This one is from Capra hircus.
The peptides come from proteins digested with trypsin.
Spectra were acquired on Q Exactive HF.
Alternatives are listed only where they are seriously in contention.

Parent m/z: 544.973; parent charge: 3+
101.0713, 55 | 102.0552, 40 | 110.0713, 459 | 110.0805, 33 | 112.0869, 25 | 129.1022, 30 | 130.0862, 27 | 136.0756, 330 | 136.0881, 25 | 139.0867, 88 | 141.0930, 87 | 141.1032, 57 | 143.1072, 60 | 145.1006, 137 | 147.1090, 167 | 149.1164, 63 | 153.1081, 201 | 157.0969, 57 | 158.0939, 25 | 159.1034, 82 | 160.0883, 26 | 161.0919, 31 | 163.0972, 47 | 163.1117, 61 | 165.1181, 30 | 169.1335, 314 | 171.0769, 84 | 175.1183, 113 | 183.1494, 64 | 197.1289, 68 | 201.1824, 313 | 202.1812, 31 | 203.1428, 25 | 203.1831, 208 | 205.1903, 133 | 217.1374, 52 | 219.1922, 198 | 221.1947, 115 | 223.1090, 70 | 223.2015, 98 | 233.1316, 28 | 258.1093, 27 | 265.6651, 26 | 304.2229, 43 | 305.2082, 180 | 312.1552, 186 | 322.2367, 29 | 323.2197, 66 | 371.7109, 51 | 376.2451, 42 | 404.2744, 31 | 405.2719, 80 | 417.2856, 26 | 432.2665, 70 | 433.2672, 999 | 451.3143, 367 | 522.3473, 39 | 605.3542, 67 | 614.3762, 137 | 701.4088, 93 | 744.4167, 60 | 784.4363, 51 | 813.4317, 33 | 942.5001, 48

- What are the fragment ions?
  451.3143	y1
614.3762	y2
701.4088	y3
433.2672	b1
744.4167	b4
784.4363	y4-H2O
813.4317	b5-H2O
405.2719	a1
312.1552	internal-PVD
101.0713	Imm-Q
136.0756	Imm-Y
305.2082	tag ion

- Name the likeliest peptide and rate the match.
  [+304.2054]-QPVDSTSYK[+304.2054]
ID confidence: confident
Runners-up: n/a

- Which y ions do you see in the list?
  y1, y2 and y3.